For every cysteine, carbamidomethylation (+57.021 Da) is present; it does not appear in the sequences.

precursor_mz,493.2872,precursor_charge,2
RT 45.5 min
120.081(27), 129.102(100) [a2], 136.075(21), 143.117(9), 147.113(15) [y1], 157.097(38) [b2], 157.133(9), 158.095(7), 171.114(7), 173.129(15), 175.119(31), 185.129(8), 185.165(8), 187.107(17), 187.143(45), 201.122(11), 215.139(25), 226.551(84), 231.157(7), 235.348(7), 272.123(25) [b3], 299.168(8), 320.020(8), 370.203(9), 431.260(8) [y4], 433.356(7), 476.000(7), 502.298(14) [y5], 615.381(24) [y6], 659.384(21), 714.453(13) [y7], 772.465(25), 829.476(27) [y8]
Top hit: GVDVLANAVK
Estimated probability: 99%
Chemical formula: C43H76N12O14 | Precursor mass error: -0.6 ppm | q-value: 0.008 | Residues the ladder does not order: G1-V2, N7-V9

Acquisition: Recorded for this sample: material: tomb wall material. Enzymatic digestion was performed using trypsin. Acquisition details: instrument Orbitrap Exploris 480, fragmentation HCD.